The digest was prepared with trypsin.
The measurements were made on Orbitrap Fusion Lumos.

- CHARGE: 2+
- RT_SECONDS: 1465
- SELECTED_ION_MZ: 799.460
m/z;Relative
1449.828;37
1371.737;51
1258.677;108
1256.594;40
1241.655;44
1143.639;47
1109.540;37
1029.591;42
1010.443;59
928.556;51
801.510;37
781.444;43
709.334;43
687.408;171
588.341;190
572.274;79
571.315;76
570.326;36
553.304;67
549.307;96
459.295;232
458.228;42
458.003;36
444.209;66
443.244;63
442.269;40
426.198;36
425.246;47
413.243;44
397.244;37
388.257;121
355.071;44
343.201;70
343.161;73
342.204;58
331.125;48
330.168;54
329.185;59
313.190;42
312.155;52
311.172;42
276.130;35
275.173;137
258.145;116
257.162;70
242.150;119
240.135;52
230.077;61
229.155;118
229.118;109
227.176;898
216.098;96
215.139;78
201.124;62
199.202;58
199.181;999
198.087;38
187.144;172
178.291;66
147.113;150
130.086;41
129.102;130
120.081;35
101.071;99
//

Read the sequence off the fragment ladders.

Precursor record: m/z 799.460 | charge 2+ | neutral mass 1596.905 Da.

The y-ion series, read from the C-terminus, with a start of 19.018 (water plus a proton):
y1 147.113: +128.095 = K
y2 275.173: +128.060 = Q
y3 388.257: +113.084 = L/I
y4 459.295: +71.038 = A
y5 588.341: +129.046 = E
y6 687.408: +99.067 = V
y8 928.556: +241.148 = a gap (could be L/I + Q, in either order)
y9 1029.591: +101.035 = T
y10 1143.639: +114.048 = N
y11 1258.677: +115.038 = D
Mass difference, last y ion to MH+: 339.24 = a gap, left open

These singly charged ions give only part of the sequence: <339.24>DNT<241.148>VEALQK. L stands for leucine or isoleucine, which have the same mass.

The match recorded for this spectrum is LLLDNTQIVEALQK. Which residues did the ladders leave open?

339.24 Da is LLL, whose residues add up to 339.252.
241.148 Da is QI, whose residues add up to 241.143.
The whole peptide comes to 1596.909 Da, against 1596.905 measured.

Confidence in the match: high, 99%
Fragment matches: Q immonium = 101.071, y1-18 = 129.102, y1-17 = 130.086, y1 = 147.113, internal-NT-18 = 198.087, a2 = 199.181, internal-LD-28 = 201.124, internal-NT = 216.098, b2 = 227.176, internal-LD = 229.118, internal-DN = 230.077, internal-QI = 242.150, y2-18 = 257.162, y2-17 = 258.145, y2 = 275.173, internal-ALQ = 313.190, internal-DNT = 331.125, internal-LLD = 342.204, internal-LDN = 343.161, internal-TQI = 343.201, y3 = 388.257, internal-IVEA = 413.243, y4-17 = 442.269, internal-LDNT = 444.209, y4 = 459.295, y5-18 = 570.326, y5-17 = 571.315, y5 = 588.341, y6 = 687.408, y8 = 928.556, y9 = 1029.591, y10 = 1143.639, y11-17 = 1241.655, y11 = 1258.677, y12 = 1371.737